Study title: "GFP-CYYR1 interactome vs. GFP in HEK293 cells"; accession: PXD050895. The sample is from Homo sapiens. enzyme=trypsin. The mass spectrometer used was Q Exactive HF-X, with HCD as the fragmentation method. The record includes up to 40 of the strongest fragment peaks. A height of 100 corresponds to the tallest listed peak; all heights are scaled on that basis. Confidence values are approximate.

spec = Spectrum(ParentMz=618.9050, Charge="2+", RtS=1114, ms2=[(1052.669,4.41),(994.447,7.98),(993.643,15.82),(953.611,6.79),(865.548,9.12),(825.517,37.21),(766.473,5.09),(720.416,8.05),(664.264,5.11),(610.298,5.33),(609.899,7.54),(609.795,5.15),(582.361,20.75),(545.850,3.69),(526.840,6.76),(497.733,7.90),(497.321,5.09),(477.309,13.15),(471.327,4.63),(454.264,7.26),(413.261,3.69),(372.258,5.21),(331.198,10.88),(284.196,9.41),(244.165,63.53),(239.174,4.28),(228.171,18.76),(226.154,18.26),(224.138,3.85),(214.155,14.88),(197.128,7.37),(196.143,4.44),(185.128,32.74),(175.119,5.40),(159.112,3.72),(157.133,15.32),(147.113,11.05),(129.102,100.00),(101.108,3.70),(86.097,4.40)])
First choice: ALVKPKEVKPK
Estimated probability: 99%
Formula: C58H105N15O14 | Calculated mass: 1235.7965 Da | Matched intensity: 82% | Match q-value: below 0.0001 | Source protein: Large ribosomal subunit protein eL29 (RPL29, P47914) | Protein's organism: Homo sapiens | Measured neutral mass: 1235.795 Da
Peak annotations: 86.097 imm(L/I), 101.108 imm(K), 129.102 y1-18, 147.113 y1, 157.133 a2, 185.128 b2, 226.154 y2-18, 228.171 VK internal, 244.165 y2, 284.196 b3, 372.258 y3, 413.261 y7(2+), 454.264 PKEV internal, 471.327 y4, 477.309 y8(2+), 497.321 b9(2+), 526.840 y9(2+), 545.850 b10(2+), 582.361 y5-18, 609.899 p-18(2+), 766.473 b7, 825.517 y7, 865.548 b8, 953.611 y8, 993.643 b9, 1052.669 y9